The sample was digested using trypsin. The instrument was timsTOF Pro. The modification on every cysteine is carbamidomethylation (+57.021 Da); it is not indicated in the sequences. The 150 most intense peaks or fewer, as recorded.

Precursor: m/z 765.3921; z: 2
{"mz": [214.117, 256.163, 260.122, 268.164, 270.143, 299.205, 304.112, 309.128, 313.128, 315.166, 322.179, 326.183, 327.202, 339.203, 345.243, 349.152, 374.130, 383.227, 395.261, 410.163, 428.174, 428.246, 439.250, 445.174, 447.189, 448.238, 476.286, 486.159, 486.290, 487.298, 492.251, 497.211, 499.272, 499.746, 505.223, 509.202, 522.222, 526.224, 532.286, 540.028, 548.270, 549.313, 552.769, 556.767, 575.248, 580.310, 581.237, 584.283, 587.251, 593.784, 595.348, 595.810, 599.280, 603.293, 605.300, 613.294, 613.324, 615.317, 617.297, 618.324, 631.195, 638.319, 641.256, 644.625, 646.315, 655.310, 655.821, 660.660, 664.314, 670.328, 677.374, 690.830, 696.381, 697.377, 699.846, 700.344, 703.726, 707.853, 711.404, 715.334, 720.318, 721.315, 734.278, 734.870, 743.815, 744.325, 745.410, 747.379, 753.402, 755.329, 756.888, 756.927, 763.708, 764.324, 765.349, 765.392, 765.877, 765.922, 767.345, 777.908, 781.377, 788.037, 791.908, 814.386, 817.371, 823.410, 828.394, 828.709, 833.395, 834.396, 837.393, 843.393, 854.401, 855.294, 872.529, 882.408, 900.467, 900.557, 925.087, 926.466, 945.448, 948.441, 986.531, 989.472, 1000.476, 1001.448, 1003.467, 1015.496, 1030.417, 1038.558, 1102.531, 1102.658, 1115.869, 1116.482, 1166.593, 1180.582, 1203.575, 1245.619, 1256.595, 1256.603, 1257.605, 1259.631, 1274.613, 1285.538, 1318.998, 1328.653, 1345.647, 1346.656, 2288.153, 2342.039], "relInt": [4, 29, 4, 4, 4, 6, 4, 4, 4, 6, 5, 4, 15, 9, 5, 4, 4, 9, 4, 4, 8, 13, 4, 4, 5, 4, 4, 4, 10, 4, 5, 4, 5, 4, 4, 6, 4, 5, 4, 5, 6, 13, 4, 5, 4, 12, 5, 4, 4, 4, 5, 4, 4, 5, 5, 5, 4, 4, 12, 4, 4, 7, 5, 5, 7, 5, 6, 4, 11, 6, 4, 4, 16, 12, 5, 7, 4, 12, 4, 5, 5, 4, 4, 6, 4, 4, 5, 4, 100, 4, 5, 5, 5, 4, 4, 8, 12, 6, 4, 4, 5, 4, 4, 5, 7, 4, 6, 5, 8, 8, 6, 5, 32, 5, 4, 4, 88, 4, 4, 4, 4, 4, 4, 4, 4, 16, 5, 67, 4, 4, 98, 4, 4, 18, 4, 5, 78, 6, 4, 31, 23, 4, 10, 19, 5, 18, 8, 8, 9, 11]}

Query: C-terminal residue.
Arginine, R.

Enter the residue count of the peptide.
14 residues in total.

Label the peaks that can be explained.
214.117 → internal AAA
256.163 → b3
260.122 → internal ATS
299.205 → a4
304.112 → internal TSD
315.166 → internal AAAT
327.202 → b4
428.246 → b5
532.286 → y4-NH3
549.313 → y4
696.381 → y5
699.846 → y13-H2O++
700.344 → y13-H2O++ M+1
753.402 → y6
765.392 → precursor++
834.396 → b9
900.467 → y7
1015.496 → y8
1102.531 → y9
1203.575 → y10
1256.603 → y11-H2O
1257.605 → y11-H2O M+1
1274.613 → y11
1345.647 → y12
1346.656 → y12 M+1

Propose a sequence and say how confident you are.
- LAAATSDFGFNLFR | secure

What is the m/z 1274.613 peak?
The peak at m/z 1274.613 is assigned to y11, which represents the last 11 residues (ATSDFGFNLFR), charge 1+.